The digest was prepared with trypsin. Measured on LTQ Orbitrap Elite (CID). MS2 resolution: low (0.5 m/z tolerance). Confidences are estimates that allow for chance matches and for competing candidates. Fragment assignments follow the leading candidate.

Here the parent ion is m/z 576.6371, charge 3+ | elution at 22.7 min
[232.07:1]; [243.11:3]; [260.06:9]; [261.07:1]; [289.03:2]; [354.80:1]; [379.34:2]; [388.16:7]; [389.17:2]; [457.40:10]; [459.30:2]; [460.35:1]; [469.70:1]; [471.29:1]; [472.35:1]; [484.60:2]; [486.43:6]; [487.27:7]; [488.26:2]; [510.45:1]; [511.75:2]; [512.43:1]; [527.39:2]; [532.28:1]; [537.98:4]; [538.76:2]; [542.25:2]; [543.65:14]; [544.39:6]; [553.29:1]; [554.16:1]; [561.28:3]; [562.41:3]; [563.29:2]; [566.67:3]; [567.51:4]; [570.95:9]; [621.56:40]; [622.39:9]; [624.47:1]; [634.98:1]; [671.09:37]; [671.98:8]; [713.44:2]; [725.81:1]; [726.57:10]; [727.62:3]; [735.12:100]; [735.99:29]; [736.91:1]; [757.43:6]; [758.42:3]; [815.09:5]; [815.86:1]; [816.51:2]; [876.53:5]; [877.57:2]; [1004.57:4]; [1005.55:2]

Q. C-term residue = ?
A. R, arginine.

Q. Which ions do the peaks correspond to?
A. 260.06: b2 | 388.16: b3 | 389.17: b3 isotope | 457.40: y8++ | 459.30: a4 | 486.43: b8++ | 487.27: b4 | 488.26: b4 isotope | 543.65: y14+++ | 561.28: y5 | 621.56: y11++ | 671.09: y12++ | 735.12: y13++ | 757.43: y7 | 758.42: y7 isotope | 815.09: y14++

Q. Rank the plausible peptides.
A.
1. VC[+57.0215]QVTGK[+42.0106]RPVTGNNR (prob. 0.99)

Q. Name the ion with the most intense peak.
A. What appears at m/z 735.12 is y13++, namely the last 13 residues (QVTGKRPVTGNNR), charge 2+.

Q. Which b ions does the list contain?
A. b2, b3, b4 and b8.

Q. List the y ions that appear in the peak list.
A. y5, y7, y8, y11, y12, y13 and y14.

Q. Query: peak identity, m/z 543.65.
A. Ion y14+++ is the peak at m/z 543.65: the last 14 residues (CQVTGKRPVTGNNR), charge 3+.